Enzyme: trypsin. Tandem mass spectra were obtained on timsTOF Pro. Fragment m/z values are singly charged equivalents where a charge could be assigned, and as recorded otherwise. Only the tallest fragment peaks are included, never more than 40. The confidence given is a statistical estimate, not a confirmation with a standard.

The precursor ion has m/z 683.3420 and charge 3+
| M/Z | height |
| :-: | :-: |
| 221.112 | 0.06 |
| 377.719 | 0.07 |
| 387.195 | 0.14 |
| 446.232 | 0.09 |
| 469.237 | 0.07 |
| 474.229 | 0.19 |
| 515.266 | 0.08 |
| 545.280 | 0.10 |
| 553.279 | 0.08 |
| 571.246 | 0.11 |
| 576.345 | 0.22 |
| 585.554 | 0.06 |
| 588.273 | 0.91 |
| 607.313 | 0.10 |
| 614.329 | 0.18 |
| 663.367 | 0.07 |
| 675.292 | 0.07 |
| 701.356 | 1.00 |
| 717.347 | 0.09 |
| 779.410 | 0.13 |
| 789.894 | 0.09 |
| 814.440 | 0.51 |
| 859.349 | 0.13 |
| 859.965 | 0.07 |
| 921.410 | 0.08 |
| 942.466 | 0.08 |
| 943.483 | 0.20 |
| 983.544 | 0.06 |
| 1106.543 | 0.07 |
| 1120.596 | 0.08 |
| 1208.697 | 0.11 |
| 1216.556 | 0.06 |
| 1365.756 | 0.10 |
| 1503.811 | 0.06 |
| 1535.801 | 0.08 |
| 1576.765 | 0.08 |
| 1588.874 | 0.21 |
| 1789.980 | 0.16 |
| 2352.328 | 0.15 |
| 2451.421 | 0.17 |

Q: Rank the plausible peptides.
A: {"ALNFSVFYYEILNSPDR": 0.99}

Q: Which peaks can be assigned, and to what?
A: 387.195 [y3], 474.229 [y4], 588.273 [y5], 701.356 [y6], 814.440 [y7], 943.483 [y8], 1106.543 [y9], 779.410 [b7], 942.466 [b8], 571.246 [y5-NH3], 614.329 [b6-H2O], 1216.556 [b10-H2O]

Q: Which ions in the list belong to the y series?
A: y3, y4, y5, y6, y7, y8 and y9.

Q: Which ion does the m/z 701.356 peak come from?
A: The peak at m/z 701.356 is assigned to y6, which represents the last 6 residues (LNSPDR), charge 1+.

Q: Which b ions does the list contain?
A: b7 and b8.